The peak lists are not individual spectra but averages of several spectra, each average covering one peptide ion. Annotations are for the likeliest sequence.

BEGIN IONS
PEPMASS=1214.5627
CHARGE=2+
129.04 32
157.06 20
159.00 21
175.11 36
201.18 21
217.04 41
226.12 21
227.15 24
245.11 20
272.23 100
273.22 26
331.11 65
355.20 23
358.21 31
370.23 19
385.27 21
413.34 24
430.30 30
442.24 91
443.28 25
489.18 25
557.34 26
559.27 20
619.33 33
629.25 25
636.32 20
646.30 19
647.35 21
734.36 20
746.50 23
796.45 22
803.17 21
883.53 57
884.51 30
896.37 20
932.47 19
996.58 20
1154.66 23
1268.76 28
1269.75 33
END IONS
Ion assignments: 157.06: y1-H2O, 159.00: imm(W), 175.11: y1, 217.04: b2, 272.23: y2, 331.11: b3, 385.27: y3, 442.24: y4, 443.28: y4 M+1, 489.18: a4, 557.34: y5, 636.32: a5, 646.30: b5-H2O, 647.35: b5-NH3, 796.45: y8-H3PO4, 932.47: b8-NH3, 996.58: y10-H3PO4, 1154.66: y12-H3PO4, 1268.76: y13-H3PO4
Peptide matches:
1. SENWFVDALNSAISGS[Phospho]LDGIPR | tentative, 50%
2. SENWFVDALNSAIS[Phospho]GSLDGIPR | tentative, 50%

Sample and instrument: Source species: Zea mays. Which fragmentation method? HCD. Fragments were measured at unit resolution, so match them within 0.5 m/z.